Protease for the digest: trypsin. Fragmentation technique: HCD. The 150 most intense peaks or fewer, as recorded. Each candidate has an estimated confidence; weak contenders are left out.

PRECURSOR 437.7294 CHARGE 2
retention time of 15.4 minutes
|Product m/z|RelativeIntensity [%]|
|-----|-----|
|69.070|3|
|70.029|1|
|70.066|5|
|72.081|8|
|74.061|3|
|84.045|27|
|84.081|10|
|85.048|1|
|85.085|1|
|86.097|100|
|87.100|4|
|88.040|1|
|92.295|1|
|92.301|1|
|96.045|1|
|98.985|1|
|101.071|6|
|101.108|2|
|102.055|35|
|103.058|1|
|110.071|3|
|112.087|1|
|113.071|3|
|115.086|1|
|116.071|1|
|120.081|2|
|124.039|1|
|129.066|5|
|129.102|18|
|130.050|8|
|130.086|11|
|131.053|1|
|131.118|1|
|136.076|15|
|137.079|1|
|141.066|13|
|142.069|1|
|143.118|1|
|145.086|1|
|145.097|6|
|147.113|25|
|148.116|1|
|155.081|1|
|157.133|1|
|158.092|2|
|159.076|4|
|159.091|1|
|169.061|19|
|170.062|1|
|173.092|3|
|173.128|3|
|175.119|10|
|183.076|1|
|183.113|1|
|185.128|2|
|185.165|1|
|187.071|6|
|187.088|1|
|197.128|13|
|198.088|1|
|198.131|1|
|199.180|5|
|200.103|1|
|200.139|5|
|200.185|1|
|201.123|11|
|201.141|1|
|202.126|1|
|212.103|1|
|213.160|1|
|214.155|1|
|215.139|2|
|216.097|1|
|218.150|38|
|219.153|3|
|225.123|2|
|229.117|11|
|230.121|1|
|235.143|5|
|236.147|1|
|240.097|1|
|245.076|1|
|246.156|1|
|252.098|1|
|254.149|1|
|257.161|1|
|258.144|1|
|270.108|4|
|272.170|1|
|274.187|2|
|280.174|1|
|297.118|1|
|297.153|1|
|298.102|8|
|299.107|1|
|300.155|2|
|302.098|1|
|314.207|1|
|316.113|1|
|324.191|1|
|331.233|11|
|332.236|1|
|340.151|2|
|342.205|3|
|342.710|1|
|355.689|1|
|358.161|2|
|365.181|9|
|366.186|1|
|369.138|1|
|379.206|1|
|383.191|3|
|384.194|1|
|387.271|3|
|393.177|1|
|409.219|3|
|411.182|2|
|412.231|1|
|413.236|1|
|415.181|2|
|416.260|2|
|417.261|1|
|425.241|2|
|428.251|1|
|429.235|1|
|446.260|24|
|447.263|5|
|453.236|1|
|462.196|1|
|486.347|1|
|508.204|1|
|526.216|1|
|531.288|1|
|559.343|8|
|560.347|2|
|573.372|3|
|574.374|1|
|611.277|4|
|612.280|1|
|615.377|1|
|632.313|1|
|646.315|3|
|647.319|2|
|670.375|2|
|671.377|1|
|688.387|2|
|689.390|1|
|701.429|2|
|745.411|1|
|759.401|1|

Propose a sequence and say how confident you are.
EGEIDIAK
Confidence in the match: near certain, 99%
Also possible: none close

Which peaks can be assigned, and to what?
147.113 y1, 218.150 y2, 331.233 y3, 446.260 y4, 559.343 y5, 280.174 y5(2+), 688.387 y6, 745.411 y7, 187.071 b2, 316.113 b3, 129.102 y1-H2O, 130.086 y1-NH3, 200.139 y2-H2O, 201.123 y2-NH3, 314.207 y3-NH3, 428.251 y4-H2O, 429.235 y4-NH3, 670.375 y6-H2O, 169.061 b2-H2O, 298.102 b3-H2O, 411.182 b4-H2O, 526.216 b5-H2O, 102.055 a1, 159.076 a2, 157.133 internal IA-CO, 185.128 internal IA, 229.117 internal ID, 300.155 internal GEI, 340.151 internal EID-H2O, 358.161 internal EID, 413.236 internal IDIA, 415.181 internal GEID, 84.045 imm. E-H2O, 84.081 imm. K-NH3, 86.097 imm. L/I, 88.040 imm. D, 101.108 imm. K, 85.048 imm. E-H2O isotope, 85.085 imm. K-NH3 isotope, 87.100 imm. L/I isotope, 103.058 a1 isotope, 148.116 y1 isotope, 170.062 b2-H2O isotope, 201.141 y2-H2O isotope, 202.126 y2-NH3 isotope, 219.153 y2 isotope, 230.121 internal ID isotope, 299.107 b3-H2O isotope, 332.236 y3 isotope, 447.263 y4 isotope, 560.347 y5 isotope, 671.377 y6-H2O isotope, 689.390 y6 isotope
Probably co-isolated: IIDDAVAR, charge 2, m/z 436.75; its peaks: 175.119 y1, 246.156 y2, 416.260 y4, 531.288 y5, 646.315 y6, 759.401 y7